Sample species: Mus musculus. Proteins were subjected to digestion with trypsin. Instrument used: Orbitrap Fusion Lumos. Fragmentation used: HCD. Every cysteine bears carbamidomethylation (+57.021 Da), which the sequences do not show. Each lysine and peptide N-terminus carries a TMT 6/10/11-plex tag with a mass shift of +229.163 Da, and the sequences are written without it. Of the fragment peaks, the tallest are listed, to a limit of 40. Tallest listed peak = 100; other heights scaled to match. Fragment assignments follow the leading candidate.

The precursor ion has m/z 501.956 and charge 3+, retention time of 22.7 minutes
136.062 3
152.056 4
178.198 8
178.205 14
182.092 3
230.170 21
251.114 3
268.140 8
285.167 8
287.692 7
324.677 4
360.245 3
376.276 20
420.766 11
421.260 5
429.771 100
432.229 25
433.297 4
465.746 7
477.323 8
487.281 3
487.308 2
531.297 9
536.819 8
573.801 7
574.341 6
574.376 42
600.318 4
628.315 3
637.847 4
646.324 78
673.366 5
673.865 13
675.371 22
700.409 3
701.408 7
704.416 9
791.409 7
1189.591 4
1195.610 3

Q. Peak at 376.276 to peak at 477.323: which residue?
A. Subtraction gives 101.047, which matches the residue mass of threonine (T) (101.048).

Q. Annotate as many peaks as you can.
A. y1 = 376.276; y2 = 477.323; y3 = 574.376; y3^2 = 287.692; y5^2 = 429.771; y6^2 = 487.281; y7^2 = 536.819; b2 = 432.229; b3 = 531.297; b4 = 646.324; b6^2 = 465.746; y5-H2O^2 = 420.766; y5-NH3^2 = 421.260; b4-H2O = 628.315; int(QR) = 285.167; whole tag = 230.170

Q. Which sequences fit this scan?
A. SDVDQRPTK, 0.99

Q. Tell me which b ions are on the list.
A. b2, b3, b4 and b6.

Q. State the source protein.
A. 3'-5' exoribonuclease HELZ2 (Helz2, E9QAM5), residues 2868 to 2876; the same sequence is also encoded elsewhere (other genes: 1).

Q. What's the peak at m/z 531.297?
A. m/z 531.297 is identified as b3, representing the first 3 residues (SDV), charge 1+.